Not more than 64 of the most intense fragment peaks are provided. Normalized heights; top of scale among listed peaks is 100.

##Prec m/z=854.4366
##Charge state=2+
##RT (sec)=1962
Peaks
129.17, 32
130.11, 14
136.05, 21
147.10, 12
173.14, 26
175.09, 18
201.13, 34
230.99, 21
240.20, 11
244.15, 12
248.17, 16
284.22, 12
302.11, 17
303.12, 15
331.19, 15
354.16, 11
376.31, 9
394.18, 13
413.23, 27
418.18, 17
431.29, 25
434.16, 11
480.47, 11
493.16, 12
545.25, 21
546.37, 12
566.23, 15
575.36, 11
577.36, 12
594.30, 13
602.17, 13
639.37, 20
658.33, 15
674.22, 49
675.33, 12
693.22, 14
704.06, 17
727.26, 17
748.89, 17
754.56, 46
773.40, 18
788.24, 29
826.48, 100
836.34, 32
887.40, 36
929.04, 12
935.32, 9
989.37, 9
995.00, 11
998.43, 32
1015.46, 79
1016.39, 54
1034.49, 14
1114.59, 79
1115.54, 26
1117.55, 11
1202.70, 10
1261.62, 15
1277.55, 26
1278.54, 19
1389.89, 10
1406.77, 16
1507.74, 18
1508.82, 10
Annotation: 175.09 (y1 +R); 545.25 (y4 +QNK); 674.22 (y5 +E); 773.40 (y6 +V); 887.40 (y7 +N); 1015.46 (y8 +Q); 1114.59 (y9 +V); 1277.55 (y10 +Y); 639.37 (y10++); 1406.77 (y11 +E); 704.06 (y11++); 1507.74 (y12 +T); 754.56 (y12++); 201.13 (b2 +SL); 302.11 (b3 +T); 431.29 (b4 +E); 594.30 (b5 +Y); 693.22 (b6 +V); 935.32 (b8 +QN); 1034.49 (b9 +V); 998.43 (y8-NH3); 284.22 (b3-H2O); 413.23 (b4-H2O); 173.14 (a2); 566.23 (a5); 136.05 (imm Y); 1016.39 (y8 isotope); 1115.54 (y9 isotope); 1278.54 (y10 isotope); 1508.82 (y12 isotope)
Match: SLTEYVQNVEQNKR - high, 99%
Mods: none
Formula: C72H118N22O26
Precursor mass error: -0.1 ppm

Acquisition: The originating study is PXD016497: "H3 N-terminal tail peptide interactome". Source species: Xenopus laevis. The study asks why the histone variant H3.3, and in particular its serine 31, is required for Xenopus gastrulation. Biotinylated H3.3 N-terminal tail peptides (wild type, S31A, phospho-mimic S31D) were used as baits in pull-downs from interphase or mitotic Xenopus egg extracts to identify proteins attracted or repelled by the S31 change. Sample conditions: material: egg extract; extract: biotinylated H3.3 N-terminal tail peptide pull-down, streptavidin beads. Proteins were proteolysed with trypsin. Mass spectrometer Orbitrap Fusion, fragmentation HCD. Expect fragment mass errors of up to 0.5 m/z.